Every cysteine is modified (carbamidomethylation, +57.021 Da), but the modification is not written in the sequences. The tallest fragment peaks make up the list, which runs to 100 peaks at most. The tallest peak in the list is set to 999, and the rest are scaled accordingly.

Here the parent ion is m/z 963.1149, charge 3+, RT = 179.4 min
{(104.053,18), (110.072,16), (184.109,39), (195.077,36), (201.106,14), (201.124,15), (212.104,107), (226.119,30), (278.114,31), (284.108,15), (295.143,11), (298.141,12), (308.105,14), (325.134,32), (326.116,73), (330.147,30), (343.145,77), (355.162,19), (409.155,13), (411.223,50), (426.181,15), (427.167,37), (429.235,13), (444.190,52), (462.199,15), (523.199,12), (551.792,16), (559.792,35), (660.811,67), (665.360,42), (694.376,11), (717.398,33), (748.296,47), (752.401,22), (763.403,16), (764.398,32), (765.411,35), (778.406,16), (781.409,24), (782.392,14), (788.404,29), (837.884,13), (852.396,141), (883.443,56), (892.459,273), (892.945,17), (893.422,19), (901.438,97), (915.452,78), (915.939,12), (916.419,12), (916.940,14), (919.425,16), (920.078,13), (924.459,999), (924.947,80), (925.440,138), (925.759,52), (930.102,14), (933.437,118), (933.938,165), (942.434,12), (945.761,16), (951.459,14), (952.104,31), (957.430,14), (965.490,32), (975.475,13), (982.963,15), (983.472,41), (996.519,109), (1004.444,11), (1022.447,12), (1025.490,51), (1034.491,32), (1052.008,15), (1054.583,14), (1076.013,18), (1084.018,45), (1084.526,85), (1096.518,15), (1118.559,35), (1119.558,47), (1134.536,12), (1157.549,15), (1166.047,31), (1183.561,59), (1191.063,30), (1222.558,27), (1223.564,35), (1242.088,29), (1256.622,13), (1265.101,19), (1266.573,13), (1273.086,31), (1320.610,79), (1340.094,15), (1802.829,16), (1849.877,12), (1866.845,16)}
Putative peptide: NPMTNYTTVPQEFMDHSISPFM[Oxidation]RK
Confidence: probable, 85%
Elemental formula: C126H191N33O39S3
Mass error: +3.1 ppm
Intensity explained: 29%
Source protein: Sulfotransferase 1A1 (SULT1A1, P50225)
Position in protein: 235-258
Taxon: Homo sapiens
Explained peaks: 104.053 = imm(M), 110.072 = imm(H), 184.109 = a2, 195.077 = b2-NH3, 212.104 = b2, 325.134 = b3-H2O, 326.116 = b3-NH3, 343.145 = b3, 426.181 = b4-H2O, 427.167 = b4-NH3, 444.190 = b4, 559.792 = y9²⁺, 694.376 = y5, 717.398 = y6-CH4SO, 763.403 = y6-H2O, 781.409 = y6, 901.438 = y15-CH4SO²⁺, 933.437 = y15²⁺, 933.938 = y15²⁺ M+1, 957.430 = prec-NH3³⁺, 982.963 = y16²⁺, 1004.444 = b9-H2O, 1022.447 = b9, 1054.583 = y9-CH4SO, 1084.018 = y18²⁺, 1084.526 = y18²⁺ M+1, 1118.559 = y9, 1119.558 = y9 M+1, 1222.558 = y20²⁺, 1273.086 = y21²⁺

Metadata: Organism: Homo sapiens. Protease: trypsin. Precursor fragmentation: HCD.